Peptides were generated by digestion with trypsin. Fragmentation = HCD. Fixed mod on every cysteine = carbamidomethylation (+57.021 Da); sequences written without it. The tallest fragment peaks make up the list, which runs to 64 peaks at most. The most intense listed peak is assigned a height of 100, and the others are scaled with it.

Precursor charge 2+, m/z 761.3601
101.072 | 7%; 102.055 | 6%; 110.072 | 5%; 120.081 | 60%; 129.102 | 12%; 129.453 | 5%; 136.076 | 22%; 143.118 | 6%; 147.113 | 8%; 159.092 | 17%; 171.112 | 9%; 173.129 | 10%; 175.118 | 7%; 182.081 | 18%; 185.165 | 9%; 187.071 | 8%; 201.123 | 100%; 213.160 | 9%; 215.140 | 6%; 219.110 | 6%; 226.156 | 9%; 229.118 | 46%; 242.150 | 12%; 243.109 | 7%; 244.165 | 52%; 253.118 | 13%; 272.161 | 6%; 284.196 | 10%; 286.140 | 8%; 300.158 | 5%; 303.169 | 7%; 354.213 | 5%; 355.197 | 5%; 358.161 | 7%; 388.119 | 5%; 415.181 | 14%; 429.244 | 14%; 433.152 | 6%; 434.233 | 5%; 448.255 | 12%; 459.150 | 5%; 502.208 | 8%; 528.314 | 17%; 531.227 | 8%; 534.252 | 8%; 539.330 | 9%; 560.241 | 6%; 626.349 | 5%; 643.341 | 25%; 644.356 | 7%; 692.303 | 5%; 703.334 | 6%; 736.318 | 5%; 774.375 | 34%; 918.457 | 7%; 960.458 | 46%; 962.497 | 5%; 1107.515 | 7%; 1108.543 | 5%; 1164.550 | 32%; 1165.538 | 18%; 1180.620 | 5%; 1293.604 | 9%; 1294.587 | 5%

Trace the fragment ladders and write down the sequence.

Charge 2+ and m/z 761.3601 put the neutral mass of the precursor at 1520.706 Da.

y ladder from the C-terminus, baseline water + proton = 19.018:
y1 147.113: +128.095 = K
y2 244.165: +97.052 = P
y4 429.244: +185.079 = perhaps A + N, or G + Q (order unknown)
y5 528.314: +99.070 = V
y6 643.341: +115.027 = D
y7 774.375: +131.034 = M
y8 960.458: +186.083 = W
y9 1107.515: +147.057 = F
y10 1164.550: +57.035 = G
y11 1293.604: +129.054 = E
From the final y ion to the whole peptide (MH+): 228.11 = perhaps D + L/I, or E + V, or M + P (order unknown)

Beginning at a proton (1.007), read the b ions from the N-terminus:
b2 229.118: +228.111 = perhaps D + L/I, or E + V, or M + P (order unknown)
b3 358.161: +129.043 = E
b4 415.181: +57.020 = G

Putting the steps together: (228.111 Da)EGFWMDV(185.079 Da)PK. This is not a full sequence.

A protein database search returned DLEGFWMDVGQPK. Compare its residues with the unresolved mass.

228.111 Da is DL, whose residues add up to 228.111.
185.079 Da is GQ, whose residues add up to 185.080.
The whole peptide comes to 1520.697 Da, against 1520.706 measured.

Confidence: very high
Fragment ions: Imm-Q at 101.07 | Imm-E at 102.06 | Imm-F at 120.08 | y1-H2O+ at 129.10 | y1+ at 147.11 | Imm-W at 159.09 | int EG at 187.07 | a2+ at 201.12 | y2-H2O+ at 226.16 | b2+ at 229.12 | y2+ at 244.17 | y3-H2O+ at 354.21 | y3-NH3+ at 355.20 | b3+ at 358.16 | b4+ at 415.18 | y4+ at 429.24 | int WMD at 433.15 | y5+ at 528.31 | y6+ at 643.34 | y7+ at 774.38 | y8+ at 960.46 | y9+ at 1107.52 | y10+ at 1164.55 | y11+ at 1293.60